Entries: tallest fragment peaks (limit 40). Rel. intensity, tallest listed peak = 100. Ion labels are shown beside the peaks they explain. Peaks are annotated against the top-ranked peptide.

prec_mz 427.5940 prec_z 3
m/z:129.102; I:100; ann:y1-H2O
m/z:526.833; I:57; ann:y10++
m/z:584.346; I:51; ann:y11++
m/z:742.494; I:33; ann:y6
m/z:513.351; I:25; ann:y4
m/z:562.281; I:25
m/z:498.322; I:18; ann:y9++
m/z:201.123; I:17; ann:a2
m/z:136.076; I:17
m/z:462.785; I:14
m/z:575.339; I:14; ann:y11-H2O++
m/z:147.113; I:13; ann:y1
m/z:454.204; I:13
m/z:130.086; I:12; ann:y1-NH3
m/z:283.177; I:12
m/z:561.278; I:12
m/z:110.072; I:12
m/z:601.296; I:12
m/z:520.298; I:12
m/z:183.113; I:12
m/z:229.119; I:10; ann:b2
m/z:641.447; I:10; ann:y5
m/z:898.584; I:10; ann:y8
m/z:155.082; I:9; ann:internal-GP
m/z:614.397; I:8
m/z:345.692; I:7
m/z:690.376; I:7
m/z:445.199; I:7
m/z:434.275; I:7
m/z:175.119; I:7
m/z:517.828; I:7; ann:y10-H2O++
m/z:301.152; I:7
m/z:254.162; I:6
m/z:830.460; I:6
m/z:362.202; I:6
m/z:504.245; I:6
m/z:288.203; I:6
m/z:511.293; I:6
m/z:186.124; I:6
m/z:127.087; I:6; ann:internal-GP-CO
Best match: LDGPGVTKPLRK, 99%
Calculated mass: 1279.7612 Da
Mass error: -0.8 ppm
Matched intensity: 63%
Measured neutral mass: 1279.760 Da
Stretches of unproven order: G5-V6, P9-R11

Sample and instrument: enzyme=trypsin. Spectra from Q Exactive HF-X.